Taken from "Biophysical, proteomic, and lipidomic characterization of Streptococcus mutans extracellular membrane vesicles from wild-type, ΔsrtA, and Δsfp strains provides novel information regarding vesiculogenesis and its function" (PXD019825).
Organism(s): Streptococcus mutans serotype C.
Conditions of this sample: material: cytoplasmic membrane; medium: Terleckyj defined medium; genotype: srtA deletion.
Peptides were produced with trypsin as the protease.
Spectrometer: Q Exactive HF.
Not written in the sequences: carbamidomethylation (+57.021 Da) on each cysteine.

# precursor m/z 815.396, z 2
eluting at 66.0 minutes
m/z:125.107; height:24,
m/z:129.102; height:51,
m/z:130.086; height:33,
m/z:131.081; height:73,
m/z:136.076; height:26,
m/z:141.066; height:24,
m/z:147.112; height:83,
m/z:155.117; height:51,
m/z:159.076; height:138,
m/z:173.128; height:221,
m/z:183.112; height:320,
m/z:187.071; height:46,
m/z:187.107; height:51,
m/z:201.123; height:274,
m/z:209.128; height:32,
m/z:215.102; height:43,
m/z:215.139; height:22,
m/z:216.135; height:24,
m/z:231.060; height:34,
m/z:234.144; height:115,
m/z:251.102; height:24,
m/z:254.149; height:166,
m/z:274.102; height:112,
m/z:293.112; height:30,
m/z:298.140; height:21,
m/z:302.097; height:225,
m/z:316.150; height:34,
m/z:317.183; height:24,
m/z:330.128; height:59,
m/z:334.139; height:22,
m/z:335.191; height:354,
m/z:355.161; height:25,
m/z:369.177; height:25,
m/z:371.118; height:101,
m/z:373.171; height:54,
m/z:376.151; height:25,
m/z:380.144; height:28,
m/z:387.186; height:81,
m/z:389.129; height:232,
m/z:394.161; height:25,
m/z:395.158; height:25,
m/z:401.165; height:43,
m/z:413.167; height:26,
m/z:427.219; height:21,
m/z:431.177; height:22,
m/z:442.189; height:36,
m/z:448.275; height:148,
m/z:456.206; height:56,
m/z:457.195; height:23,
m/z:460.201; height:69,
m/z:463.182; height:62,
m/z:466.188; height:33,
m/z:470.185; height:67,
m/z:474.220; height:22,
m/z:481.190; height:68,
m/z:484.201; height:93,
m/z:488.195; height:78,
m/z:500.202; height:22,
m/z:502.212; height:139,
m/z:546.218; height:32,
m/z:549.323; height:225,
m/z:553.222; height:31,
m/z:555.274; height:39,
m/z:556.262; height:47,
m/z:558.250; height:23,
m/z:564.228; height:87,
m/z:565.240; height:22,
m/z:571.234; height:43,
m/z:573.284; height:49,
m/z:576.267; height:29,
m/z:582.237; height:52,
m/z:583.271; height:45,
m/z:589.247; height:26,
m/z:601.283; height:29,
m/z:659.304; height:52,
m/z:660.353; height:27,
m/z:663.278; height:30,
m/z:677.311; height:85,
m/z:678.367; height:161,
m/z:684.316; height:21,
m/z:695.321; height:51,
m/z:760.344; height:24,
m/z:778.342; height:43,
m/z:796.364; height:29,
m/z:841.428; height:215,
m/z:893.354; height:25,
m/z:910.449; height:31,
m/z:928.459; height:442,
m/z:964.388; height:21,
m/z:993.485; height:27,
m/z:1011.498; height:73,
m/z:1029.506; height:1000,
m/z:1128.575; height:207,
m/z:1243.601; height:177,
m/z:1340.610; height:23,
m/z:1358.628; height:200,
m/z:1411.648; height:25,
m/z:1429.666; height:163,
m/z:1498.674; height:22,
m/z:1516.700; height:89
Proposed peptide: LSADDVTSYETITSK
P(correct): 99%
Mods: none; Formula: C69H112N16O29; Explained intensity: 81%; Bond coverage: 14 of 14; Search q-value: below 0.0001; Protein match: Maltose/maltodextrin ABC transporter, sugar-binding protein MalX (malX, Q8DT28); Precursor neutral mass: 1628.777 Da
Annotated peaks:
| m/z | ion |
|---|---|
| 1029.506 | y9 |
| 928.459 | y8 |
| 335.191 | y3 |
| 183.112 | b2-H2O |
| 201.123 | b2 |
| 389.129 | int SADD |
| 549.323 | y5 |
| 302.097 | int ADD |
| 173.128 | a2 |
| 841.428 | y7 |
| 1128.575 | y10 |
| 1358.628 | y12 |
| 1243.601 | y11 |
| 254.149 | b3-H2O |
| 1429.666 | y13 |
| 678.367 | y6 |
| 448.275 | y4 |
| 502.212 | b5 |
| 159.076 | int SA |
| 234.144 | y2 |
| 274.102 | int SAD |
| 484.201 | b5-H2O |
| 1516.700 | y14 |
| 147.112 | y1 |
| 387.186 | b4 |
| 1011.498 | y9-H2O |
| 131.081 | int SA-CO |
| 481.190 | int TSYE |
| 330.128 | int DDV |
| 187.107 | int DV-CO |
| 129.102 | y1-H2O |
| 573.284 | a6 |
| 187.071 | int AD |
| 583.271 | b6-H2O |
| 215.102 | int DV |
| 401.165 | int ADDV |
| 316.150 | int DVT |
| 231.060 | int DD |
| 130.086 | y1-NH3 |
| 910.449 | y8-H2O |
| 293.112 | int YE |
| 601.283 | b6 |
| 380.144 | int SYE |
| 660.353 | y6-H2O |
| 136.076 | imm(Y) |
| 1411.648 | y13-H2O |
| 369.177 | b4-H2O |
| 394.161 | int YET |
| 376.151 | int YET-H2O |
| 251.102 | int SY |
| 216.135 | y2-H2O |
| 141.066 | int SA-H2O |
| 317.183 | y3-H2O |
| 1340.610 | y12-H2O |
| 431.177 | int DDVT |
| 474.220 | a5 |
| 215.139 | int TI |
| 1498.674 | y14-H2O |
| 298.140 | int DVT-H2O |
| 684.316 | b7-H2O |